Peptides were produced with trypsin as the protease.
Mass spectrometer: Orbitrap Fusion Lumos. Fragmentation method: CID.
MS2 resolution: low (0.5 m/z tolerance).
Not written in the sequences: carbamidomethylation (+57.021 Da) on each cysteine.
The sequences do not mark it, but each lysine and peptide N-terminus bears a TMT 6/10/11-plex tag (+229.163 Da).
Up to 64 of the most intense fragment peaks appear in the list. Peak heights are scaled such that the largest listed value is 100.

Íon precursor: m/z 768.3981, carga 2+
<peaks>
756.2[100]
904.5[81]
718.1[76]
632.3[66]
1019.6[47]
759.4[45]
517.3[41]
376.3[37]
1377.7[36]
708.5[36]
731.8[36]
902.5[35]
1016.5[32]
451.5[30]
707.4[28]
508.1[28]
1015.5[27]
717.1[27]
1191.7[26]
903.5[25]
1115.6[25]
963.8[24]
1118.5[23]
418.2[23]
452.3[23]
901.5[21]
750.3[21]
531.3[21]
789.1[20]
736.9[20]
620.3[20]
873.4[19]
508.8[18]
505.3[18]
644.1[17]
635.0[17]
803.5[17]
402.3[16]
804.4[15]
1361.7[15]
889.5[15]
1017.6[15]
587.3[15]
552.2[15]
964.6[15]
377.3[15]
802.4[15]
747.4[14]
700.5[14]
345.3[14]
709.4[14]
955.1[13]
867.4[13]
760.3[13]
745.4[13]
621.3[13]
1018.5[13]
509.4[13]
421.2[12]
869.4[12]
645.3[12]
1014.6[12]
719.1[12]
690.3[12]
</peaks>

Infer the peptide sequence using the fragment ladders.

The 2+ precursor at m/z 768.3981 corresponds to a neutral mass of 1534.782 Da.

From the C-terminus, the y series, with water plus one proton (19.018) as its origin:
y(n) 421.2: +402.2 = a gap, left open
y(n) 904.5: +483.3 = a gap, left open
y(n) 1019.6: +115.1 = D
y(n) 1191.7: +172.1 = maybe A + T, or D + G; order not shown
MH+ exceeds the last y ion by 344.1, corresponding to D with the terminal +229.16

Beginning at a proton (1.007), read the b ions from the N-terminus:
b1 345.3: +344.3 = D with the terminal +229.16
b2 402.3: +57.0 = G
b3 517.3: +115.0 = D
b4 632.3: +115.0 = D
b5 745.4: +113.1 = L/I
b6 873.4: +128.0 = Q
b8 1115.6: +242.2 = maybe E + L/I, or N + Q; order not shown
b10 1361.7: +246.1 = maybe D + M, or F + V, or M(+15.99) + V; order not shown
Remainder from the last b ion to MH+ minus water: 156.1 = R

Together the steps give DGDDLQ<242.2><246.1>R, with each open stretch written as its mass. Each L may be isoleucine.

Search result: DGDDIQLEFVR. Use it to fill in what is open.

- LE: calculated 242.127, observed 242.2
- FV: calculated 246.137, observed 246.1
Peptide mass: 1534.783 Da (calculated).

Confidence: 0.99
Annotation: {"b1": 345.3, "b2": 402.3, "y3": 421.2, "b3": 517.3, "b4": 632.3, "b5": 745.4, "prec-H2O++": 759.4, "b6": 873.4, "y7": 904.5, "y8": 1019.6, "b8": 1115.6, "y10": 1191.7, "b10": 1361.7}